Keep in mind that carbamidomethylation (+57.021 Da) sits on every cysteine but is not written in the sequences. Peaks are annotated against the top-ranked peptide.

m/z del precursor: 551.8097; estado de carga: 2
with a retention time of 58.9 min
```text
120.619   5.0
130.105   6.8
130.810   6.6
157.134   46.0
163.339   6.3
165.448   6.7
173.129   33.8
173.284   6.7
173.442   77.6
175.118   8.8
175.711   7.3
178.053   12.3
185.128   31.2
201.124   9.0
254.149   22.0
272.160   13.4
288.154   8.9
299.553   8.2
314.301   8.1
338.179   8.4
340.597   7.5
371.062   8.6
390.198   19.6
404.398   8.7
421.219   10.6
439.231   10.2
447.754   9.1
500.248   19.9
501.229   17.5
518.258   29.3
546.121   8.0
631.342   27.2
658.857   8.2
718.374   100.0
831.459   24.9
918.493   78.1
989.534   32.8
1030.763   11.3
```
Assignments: {"y3": 390.198, "y4": 518.258, "y5": 631.342, "y6": 718.374, "y7": 831.459, "y8": 918.493, "y9": 989.534, "b2": 185.128, "b3": 272.160, "y4-H2O": 500.248, "y4-NH3": 501.229, "b3-H2O": 254.149, "a2": 157.134, "internal SL-CO": 173.129, "internal SL": 201.124, "internal SLS": 288.154}
Assignment: LASLSIQNEK (confidence 0.99)
Molecular formula: C47H83N13O17
Monoisotopic mass: 1101.6030 Da
Precursor mass error: +1.7 ppm
Share of listed intensity explained: 67%
Bond coverage: 7 of 9
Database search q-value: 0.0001
Order taken from the database: N8-K10

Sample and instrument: The material is from Mus musculus. Experimental condition: material: testis lysate; treatment: SLX/SLXL1 antibody immunoprecipitation. Protease used: trypsin. Fragmentation method: HCD.